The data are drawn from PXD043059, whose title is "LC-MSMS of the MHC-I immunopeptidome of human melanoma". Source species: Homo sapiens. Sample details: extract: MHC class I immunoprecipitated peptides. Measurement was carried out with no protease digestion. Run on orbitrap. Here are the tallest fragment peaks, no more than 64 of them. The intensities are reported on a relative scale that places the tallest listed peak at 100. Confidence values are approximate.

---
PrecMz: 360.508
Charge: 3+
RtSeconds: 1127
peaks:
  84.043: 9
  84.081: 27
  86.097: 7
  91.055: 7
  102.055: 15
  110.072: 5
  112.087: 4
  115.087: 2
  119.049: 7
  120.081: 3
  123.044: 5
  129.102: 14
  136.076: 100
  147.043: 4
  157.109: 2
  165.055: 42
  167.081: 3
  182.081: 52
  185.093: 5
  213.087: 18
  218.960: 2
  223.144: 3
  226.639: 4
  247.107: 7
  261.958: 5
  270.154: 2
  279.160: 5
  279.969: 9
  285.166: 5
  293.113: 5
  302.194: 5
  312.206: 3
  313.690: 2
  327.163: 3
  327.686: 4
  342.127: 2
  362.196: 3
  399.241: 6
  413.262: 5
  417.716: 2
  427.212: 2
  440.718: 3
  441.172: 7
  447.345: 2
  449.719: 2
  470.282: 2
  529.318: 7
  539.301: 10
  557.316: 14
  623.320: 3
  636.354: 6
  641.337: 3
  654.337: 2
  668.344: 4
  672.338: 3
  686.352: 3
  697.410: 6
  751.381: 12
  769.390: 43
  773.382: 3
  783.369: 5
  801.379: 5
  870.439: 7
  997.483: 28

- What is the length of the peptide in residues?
  9 amino acid residues.

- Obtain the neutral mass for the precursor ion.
  Neutral mass = 3 × (m/z − 1.00728) = 1078.502 Da.

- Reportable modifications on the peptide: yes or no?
  No modifications to list.

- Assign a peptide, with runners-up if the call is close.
  * RQKGSPDEY - 99%

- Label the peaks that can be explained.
  182.08 [y1] | 285.17 [b2] | 413.26 [b3] | 470.28 [b4] | 557.32 [b5] | 279.16 [b5^2+] | 327.69 [b6^2+] | 769.39 [b7] | 449.72 [b8^2+] | 293.11 [y2-18] | 226.64 [b4-18^2+] | 539.30 [b5-18] | 270.15 [b5-18^2+] | 636.35 [b6-18] | 751.38 [b7-18] | 440.72 [b8-18^2+] | 529.32 [a5] | 167.08 [int. SP-18] | 185.09 [int. SP] | 213.09 [int. PD] | 342.13 [int. PDE] | 84.04 [imm E-18] | 84.08 [imm K-17] | 102.06 [imm E] | 112.09 [imm R-17] | 136.08 [imm Y]

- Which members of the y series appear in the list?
  y1.

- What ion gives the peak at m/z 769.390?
  The annotation at m/z 769.390 is b7, which stands for the first 7 residues (RQKGSPD), charge 1+.

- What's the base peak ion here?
  m/z 136.076 corresponds to imm Y, i.e. the immonium ion of tyrosine.

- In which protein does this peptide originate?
  E3 ubiquitin-protein ligase RNF168 (RNF168, Q8IYW5), residues 466 to 474.